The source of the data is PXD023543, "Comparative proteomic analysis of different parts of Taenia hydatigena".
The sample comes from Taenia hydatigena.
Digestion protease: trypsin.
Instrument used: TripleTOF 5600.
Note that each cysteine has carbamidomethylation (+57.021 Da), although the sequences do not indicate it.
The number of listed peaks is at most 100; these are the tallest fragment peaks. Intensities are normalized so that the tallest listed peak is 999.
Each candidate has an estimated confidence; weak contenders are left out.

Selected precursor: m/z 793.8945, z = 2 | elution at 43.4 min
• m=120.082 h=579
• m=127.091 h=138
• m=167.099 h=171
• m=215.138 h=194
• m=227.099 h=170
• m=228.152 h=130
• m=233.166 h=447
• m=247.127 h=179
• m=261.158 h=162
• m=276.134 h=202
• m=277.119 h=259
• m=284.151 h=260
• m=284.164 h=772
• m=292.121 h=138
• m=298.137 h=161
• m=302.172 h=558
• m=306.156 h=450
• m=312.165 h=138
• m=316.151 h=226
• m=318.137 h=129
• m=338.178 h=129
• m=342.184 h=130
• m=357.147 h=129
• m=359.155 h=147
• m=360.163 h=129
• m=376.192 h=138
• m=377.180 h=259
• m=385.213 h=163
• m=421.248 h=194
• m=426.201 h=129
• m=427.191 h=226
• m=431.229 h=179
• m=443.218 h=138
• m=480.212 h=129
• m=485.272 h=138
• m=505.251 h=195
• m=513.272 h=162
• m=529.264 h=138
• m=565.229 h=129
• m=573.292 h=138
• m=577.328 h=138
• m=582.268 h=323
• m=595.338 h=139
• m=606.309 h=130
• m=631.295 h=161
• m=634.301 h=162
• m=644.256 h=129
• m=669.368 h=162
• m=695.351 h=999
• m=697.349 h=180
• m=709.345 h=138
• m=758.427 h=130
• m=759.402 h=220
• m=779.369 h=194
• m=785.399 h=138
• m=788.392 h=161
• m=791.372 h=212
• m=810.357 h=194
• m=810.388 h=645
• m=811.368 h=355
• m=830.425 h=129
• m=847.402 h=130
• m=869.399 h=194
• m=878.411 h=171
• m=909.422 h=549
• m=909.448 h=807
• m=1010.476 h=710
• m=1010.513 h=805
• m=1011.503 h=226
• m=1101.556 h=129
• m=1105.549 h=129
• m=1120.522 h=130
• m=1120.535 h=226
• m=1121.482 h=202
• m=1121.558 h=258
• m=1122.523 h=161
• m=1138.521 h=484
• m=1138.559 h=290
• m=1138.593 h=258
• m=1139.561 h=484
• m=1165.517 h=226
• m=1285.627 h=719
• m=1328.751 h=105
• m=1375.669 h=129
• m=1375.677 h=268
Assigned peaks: 306.156 -> y2 +MR, 582.268 -> y4 +FE, 695.351 -> y5 +L, 810.388 -> y6 +D, 909.448 -> y7 +V, 1010.513 -> y8 +T, 1138.559 -> y9 +Q, 1285.627 -> y10 +F, 302.172 -> b3 +TSL, 1120.535 -> y9-18, 634.301 -> y10-18^2, 284.164 -> b3-18, 431.229 -> b4-18, 759.402 -> b7-18, 785.399 -> parent-17^2, 316.151 -> TVD internal, 377.180 -> FQT internal, 120.082 -> imm(F)
Hits:
1) TSLFQTVDLFEMR [firm]
PTMs: none | Formula: C71H111N17O22S | Theoretical neutral mass: 1585.7810 Da | Error: -4.1 ppm | Bond coverage: 8 of 12 | Neutral mass: 1585.774 Da